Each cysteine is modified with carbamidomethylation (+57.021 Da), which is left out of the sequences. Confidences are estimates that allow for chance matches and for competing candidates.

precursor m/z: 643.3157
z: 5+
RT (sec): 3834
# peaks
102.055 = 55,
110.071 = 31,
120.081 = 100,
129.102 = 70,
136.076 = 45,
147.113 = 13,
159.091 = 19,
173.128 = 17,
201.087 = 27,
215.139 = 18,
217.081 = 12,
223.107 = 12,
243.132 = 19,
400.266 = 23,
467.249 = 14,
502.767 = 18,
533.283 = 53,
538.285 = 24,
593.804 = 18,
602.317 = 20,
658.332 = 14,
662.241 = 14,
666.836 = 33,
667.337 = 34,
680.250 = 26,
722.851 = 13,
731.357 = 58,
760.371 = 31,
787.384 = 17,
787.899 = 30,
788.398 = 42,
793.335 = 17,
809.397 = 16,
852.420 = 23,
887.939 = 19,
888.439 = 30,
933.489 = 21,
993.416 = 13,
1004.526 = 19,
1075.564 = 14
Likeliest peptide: IKEESEAFSEALKEETEFHSTLYHMVK
Match confidence: 60%
Could also be: anything else, 40%
Neutral mass: 3211.542 Da
Fragment ions:
  120.081 imm. F
  129.102 y1-18
  731.357 y18^3+
  102.055 imm. E
  136.076 imm. Y
  110.071 imm. H
  760.371 y19^3+
  787.384 b7
  809.397 y20^3+
  147.113 y1

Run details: Species sampled: Homo sapiens. Sample conditions: material: ejaculated spermatozoa. Proteins were digested with trypsin. Tandem mass spectra were obtained by HCD.